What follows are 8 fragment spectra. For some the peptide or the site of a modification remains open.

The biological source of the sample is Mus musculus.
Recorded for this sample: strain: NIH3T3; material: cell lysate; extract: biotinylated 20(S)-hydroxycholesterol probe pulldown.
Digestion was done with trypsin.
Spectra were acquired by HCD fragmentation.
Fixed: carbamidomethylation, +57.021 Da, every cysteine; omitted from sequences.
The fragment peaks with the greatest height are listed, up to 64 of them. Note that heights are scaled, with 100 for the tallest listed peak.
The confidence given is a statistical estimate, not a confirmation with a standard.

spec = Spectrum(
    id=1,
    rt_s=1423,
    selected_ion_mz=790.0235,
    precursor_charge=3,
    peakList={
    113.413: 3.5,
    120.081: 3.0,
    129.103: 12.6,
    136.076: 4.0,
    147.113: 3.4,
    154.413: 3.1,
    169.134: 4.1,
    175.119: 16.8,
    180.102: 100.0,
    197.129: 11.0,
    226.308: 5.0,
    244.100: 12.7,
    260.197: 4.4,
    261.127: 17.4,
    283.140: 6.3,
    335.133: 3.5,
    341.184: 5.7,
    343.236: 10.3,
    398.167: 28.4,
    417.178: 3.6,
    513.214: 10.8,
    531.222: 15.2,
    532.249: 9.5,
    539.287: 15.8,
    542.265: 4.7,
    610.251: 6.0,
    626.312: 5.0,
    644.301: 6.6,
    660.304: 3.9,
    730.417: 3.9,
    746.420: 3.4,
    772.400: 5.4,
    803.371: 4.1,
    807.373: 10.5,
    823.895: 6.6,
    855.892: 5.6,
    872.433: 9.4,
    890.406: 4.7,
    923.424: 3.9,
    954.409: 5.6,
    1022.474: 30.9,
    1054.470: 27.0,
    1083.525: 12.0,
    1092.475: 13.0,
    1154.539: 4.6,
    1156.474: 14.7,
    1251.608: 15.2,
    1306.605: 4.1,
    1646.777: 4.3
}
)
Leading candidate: LM(+15.99)PGQDPDKTISDM(+15.99)FQNQDR
Probability correct: 90%
Modifications: oxidation on M2 and oxidation on M14
Cleavages seen: 8 of 19
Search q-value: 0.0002
Explained peaks: 120.081 (imm F) | 175.119 (y1) | 197.129 (b2-CH4SO) | 261.127 (b2) | 283.140 (PGQ internal) | 341.184 (PDK internal) | 343.236 (KTI internal) | 398.167 (PGQD internal) | 532.249 (y4) | 610.251 (PGQDPD internal) | 660.304 (y5) | 807.373 (y6) | 823.895 (y14-CH4SO^2) | 855.892 (y14^2) | 890.406 (y7-CH4SO) | 954.409 (y7) | 1022.474 (y18-CH4SO^2) | 1054.470 (y18^2) | 1092.475 (y9-CH4SO) | 1156.474 (y9) | 1306.605 (y11-CH4SO) | 1646.777 (y14-CH4SO)

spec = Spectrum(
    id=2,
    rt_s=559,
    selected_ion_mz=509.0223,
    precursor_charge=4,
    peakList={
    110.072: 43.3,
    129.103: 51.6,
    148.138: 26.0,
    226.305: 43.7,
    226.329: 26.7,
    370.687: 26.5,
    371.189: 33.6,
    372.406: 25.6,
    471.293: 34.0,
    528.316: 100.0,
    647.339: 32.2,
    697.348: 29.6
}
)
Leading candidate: KHVTEQEKPEEGLGPNIK
Probability correct: 60%
Explained peaks: 110.072 (imm H) | 129.103 (y1-H2O) | 471.293 (y4) | 528.316 (y5) | 647.339 (y12-NH3^2)

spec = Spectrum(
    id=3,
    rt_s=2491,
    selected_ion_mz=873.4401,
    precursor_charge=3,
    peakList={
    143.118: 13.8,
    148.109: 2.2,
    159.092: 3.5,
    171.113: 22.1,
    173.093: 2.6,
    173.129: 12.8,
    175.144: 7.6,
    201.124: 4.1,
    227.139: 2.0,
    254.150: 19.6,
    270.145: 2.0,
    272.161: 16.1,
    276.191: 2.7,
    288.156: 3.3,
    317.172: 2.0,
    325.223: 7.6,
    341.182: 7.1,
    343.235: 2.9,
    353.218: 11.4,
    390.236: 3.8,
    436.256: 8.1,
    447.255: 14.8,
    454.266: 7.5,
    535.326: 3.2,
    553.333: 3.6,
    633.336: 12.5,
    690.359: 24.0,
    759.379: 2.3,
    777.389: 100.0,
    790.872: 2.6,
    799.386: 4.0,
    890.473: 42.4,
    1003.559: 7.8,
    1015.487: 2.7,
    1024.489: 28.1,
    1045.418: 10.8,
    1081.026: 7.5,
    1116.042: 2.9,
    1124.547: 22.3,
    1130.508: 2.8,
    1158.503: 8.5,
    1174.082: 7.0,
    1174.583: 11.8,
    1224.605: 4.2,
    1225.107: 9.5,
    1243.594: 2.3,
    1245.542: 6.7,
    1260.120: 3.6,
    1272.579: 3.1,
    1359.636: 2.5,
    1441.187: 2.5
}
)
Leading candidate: none found

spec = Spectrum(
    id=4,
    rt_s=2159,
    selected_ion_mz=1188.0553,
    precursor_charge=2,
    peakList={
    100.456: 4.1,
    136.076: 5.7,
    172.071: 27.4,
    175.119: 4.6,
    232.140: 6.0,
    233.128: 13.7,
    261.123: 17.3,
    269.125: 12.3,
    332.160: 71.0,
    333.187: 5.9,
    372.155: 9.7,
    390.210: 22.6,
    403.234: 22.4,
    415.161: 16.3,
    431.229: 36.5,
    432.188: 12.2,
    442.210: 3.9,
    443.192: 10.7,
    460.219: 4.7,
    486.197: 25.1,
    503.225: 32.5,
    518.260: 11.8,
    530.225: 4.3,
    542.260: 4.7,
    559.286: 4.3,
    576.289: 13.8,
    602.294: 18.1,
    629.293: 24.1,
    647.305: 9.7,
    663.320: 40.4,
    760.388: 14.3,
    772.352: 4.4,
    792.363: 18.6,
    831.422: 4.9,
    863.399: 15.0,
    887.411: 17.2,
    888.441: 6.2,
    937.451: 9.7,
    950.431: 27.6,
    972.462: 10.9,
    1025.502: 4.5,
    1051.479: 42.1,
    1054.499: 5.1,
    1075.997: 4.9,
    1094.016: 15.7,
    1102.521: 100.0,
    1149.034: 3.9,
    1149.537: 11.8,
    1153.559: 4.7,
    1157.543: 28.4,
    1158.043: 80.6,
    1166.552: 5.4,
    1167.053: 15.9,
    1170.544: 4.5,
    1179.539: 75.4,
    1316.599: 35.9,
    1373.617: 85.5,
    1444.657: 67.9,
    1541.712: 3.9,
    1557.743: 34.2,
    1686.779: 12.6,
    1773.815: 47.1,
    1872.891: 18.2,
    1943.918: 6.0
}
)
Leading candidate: no reliable match

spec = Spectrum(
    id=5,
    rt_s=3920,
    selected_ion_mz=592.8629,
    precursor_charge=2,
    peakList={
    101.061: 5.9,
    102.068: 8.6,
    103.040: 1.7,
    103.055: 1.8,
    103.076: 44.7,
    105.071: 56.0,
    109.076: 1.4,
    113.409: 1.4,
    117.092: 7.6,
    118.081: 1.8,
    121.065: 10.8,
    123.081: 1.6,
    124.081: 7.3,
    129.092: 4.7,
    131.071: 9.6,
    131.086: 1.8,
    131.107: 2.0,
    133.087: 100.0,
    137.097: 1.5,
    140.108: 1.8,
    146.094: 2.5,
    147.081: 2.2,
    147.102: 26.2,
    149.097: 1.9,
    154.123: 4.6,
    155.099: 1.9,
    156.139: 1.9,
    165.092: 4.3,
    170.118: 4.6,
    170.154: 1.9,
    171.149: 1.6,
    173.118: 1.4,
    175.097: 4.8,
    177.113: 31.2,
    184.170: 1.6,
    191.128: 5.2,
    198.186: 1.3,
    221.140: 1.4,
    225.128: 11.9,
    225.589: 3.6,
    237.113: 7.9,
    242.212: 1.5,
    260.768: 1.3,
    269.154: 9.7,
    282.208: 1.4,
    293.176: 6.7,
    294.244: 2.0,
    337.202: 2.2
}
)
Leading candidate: no reliable match

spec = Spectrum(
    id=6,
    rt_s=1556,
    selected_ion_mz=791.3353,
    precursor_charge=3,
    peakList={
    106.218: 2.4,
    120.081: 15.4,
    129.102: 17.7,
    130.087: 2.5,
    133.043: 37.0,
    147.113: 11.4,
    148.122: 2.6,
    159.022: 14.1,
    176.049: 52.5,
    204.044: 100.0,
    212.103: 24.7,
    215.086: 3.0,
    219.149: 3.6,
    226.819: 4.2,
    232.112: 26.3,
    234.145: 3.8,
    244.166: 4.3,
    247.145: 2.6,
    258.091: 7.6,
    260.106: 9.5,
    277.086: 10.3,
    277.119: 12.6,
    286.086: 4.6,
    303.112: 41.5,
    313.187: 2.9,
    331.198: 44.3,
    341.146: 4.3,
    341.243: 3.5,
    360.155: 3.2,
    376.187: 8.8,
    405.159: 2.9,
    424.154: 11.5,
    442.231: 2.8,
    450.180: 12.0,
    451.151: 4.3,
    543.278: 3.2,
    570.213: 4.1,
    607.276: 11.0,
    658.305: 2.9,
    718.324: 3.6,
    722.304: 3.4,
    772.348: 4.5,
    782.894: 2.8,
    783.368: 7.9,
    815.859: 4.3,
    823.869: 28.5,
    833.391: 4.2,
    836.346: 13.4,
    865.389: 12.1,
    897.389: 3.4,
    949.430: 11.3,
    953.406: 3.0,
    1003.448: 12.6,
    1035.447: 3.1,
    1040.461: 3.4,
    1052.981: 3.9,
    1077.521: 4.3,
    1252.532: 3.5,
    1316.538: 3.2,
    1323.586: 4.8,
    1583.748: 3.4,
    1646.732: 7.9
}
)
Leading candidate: no reliable match

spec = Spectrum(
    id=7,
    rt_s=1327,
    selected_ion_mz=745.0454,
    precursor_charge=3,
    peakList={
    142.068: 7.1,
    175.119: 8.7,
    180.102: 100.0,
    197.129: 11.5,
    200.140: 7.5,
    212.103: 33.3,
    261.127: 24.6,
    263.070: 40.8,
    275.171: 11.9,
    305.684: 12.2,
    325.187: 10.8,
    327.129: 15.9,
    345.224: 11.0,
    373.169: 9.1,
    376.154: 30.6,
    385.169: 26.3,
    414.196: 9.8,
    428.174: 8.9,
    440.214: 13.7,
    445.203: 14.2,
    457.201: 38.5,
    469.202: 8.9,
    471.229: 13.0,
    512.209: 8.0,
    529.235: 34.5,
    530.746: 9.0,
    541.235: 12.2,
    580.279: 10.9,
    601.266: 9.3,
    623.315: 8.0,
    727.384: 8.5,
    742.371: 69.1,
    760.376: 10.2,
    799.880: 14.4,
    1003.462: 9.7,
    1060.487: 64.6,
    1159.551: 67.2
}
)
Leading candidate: no confident match

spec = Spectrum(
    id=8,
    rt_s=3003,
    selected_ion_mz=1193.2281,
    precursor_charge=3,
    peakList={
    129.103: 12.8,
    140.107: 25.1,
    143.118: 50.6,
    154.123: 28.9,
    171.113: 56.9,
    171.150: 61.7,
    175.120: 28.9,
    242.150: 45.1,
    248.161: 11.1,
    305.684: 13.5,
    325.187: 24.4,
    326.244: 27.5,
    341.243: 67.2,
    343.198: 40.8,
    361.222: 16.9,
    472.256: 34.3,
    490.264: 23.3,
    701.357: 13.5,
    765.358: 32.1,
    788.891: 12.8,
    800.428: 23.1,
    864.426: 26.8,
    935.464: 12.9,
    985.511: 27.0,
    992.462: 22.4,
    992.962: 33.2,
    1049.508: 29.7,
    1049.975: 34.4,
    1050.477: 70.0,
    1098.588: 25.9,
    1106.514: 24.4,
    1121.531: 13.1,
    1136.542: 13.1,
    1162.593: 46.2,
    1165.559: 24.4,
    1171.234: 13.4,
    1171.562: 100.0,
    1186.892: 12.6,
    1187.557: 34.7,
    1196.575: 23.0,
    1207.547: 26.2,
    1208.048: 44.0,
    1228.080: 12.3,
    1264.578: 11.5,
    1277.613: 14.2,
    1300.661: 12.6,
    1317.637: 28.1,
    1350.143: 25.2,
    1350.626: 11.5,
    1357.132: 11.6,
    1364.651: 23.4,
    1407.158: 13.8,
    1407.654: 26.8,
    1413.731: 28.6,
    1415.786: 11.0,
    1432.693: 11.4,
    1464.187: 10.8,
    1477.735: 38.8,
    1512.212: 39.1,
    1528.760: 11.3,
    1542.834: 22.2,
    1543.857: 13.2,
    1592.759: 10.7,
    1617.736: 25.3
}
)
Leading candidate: unknown